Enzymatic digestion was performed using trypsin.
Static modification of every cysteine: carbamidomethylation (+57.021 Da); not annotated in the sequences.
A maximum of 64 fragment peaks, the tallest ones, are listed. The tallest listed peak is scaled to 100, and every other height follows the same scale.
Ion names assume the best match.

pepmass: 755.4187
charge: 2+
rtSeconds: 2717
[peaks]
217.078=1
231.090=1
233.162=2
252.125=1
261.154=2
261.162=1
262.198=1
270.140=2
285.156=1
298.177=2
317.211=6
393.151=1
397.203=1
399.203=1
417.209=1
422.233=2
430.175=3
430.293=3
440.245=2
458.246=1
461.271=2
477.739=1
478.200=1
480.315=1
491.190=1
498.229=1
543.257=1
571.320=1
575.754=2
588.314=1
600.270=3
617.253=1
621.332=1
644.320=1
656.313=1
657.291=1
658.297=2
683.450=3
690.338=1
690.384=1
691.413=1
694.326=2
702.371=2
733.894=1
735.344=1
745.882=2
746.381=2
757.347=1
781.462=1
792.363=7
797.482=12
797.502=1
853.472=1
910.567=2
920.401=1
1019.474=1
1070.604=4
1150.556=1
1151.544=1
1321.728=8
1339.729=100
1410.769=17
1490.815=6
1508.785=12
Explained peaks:
797.482,y8
910.567,y9 +I
1070.604,y10 +C
571.320,y11++ +A
1339.729,y13 +PT
1410.769,y14 +A
440.245,b5
600.270,b6 +C
1321.728,y13-H2O
422.233,b5-H2O
285.156,int(ING)
430.175,int(PTAC)
480.315,int(PVIIG)
543.257,int(PTACI)
Potential peptides:
#1 VAPTACINGPVIIGK, probability 0.99
Monoisotopic mass: 1508.8385 Da; Precursor error: -10.4 ppm; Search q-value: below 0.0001; Observed mass: 1508.823 Da; Stretches of unproven order: P3-T4, N8-K15